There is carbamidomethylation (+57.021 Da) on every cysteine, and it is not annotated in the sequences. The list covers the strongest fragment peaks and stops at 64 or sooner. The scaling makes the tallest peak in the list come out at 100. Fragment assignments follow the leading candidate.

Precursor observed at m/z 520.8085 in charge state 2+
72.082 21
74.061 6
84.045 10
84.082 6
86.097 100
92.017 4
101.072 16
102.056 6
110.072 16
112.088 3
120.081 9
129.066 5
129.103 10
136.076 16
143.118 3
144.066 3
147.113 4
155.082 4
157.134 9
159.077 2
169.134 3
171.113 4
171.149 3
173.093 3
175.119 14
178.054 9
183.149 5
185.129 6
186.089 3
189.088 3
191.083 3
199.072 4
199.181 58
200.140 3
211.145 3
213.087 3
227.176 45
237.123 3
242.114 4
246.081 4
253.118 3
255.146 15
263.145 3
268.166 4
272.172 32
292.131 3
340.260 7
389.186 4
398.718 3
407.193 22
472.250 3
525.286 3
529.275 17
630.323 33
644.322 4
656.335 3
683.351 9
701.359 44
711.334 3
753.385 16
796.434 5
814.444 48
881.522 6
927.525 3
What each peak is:
y1+ +R 175.119
y2+ +P 272.172
y4+ +AE 472.250
y5+ +G 529.275
y6+ +T 630.323
y7+ +A 701.359
y8+ +L 814.444
y9+ +L 927.525
b2+ +LL 227.176
b3+ +L 340.260
y2-NH3+ 255.146
y7-H2O+ 683.351
y8-H2O+ 796.434
y8-H2O++ 398.718
a2+ 199.181
GA-CO internal 101.072
GA internal 129.066
AT-H2O internal 155.082
LA-CO internal 157.134
TG internal 159.077
AT internal 173.093
LA internal 185.129
immonium T 74.061
immonium E-H2O 84.045
immonium L/I 86.097
immonium E 102.056
immonium R-NH3 112.088
Proposed peptide: LLLATGAEPR
Posterior probability: 99%
Also possible: n/a
Mods: none
Elemental formula: C46H81N13O14
Intensity explained: 70%
Bonds covered: 8 of 9
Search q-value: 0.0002
Protein's organism: Streptomyces rimosus

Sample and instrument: The sample was prepared from Streptomyces rimosus subsp. rimosus. Recorded for this sample: material: cells. The digesting enzyme was trypsin. Which instrument? Q Exactive HF. Multiply charged fragments may be listed at their singly charged m/z, since the data were charge-deconvoluted.